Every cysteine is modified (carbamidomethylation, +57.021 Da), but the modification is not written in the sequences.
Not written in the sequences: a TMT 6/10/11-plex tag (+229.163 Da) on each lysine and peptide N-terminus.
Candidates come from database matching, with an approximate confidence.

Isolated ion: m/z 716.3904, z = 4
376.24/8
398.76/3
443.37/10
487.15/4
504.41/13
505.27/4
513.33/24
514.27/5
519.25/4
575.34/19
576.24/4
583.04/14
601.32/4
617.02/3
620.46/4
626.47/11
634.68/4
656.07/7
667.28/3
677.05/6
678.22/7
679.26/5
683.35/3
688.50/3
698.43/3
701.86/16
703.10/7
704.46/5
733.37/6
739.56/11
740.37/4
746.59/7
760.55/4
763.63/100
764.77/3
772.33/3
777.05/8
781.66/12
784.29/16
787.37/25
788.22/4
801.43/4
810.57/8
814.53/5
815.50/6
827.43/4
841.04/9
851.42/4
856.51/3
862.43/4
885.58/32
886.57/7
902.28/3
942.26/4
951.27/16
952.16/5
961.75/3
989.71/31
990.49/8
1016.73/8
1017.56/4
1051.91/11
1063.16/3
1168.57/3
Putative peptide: QLETLAPSLQDPSQDSLAIIPSGPR
How sure: very likely
Alternative assignments: none in contention
Modifications: only the fixed ones; Error: -0.4 ppm; Share of listed intensity explained: 28%; Bonds covered: 8 of 24; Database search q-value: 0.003; From protein: Mitogen-activated protein kinase-binding protein 1 (MAPKBP1, O60336); Position in protein: 874-898; Organism: Homo sapiens; Order taken from the database: Q1-L5, P7-L9, D11-L17, P21-R25
Marked peaks: 885.58 b6, 989.71 y19++, 513.33 y5, 626.47 y6, 739.56 y7, 443.37 a2, 841.04 y16++, 810.57 y8, 777.05 y15++, 886.57 b6 iso1, 514.27 y5 iso1, 814.53 b5, 740.37 y7 iso1

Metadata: Source organism: Homo sapiens. Experimental condition: fraction: 5. Digestion enzyme: trypsin. Measured on Orbitrap Fusion Lumos (CID). The fragment scans are low resolution (about ±0.5 m/z).